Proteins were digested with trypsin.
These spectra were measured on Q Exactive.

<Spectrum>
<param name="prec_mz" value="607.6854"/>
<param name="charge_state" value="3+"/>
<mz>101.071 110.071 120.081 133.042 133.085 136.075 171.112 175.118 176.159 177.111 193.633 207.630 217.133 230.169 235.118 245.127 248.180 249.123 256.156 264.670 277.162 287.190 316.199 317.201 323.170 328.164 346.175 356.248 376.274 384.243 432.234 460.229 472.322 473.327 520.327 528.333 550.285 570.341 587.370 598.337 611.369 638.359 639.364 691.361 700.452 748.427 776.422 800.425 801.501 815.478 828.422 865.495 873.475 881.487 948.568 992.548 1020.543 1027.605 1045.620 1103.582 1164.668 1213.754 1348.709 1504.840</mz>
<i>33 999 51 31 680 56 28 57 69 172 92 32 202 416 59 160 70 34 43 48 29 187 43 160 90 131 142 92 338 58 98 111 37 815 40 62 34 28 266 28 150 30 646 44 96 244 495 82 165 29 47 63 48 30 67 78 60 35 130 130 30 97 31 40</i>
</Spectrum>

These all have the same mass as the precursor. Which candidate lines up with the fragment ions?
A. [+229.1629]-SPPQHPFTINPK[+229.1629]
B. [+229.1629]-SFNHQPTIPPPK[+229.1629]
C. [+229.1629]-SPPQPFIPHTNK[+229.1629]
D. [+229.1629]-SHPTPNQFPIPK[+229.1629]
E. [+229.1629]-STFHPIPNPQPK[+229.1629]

[+229.1629]-SPPQHPFTINPK[+229.1629], listed as A.

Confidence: firm, 99%
Identified fragments: immonium Q at 101.071 | immonium H at 110.071 | immonium F at 120.081 | internal PF-CO at 217.133 | intact tag at 230.169 | internal HP at 235.118 | internal PF at 245.127 | internal FT at 249.123 | b1 at 317.201 | internal PPQ at 323.170 | internal PFT-H2O at 328.164 | internal PFT at 346.175 | y1 at 376.274 | internal PPQH at 460.229 | y2 at 473.327 | y3-NH3 at 570.341 | y3 at 587.370 | a4 at 611.369 | b4 at 639.364 | y4 at 700.452 | a5 at 748.427 | b5 at 776.422 | y5 at 801.501 | b6 at 873.475 | y6 at 948.568 | a7 at 992.548 | b7 at 1020.543 | y7-H2O at 1027.605 | y7 at 1045.620 | b8-H2O at 1103.582 | y8-H2O at 1164.668 | b10 at 1348.709 | y11 at 1504.840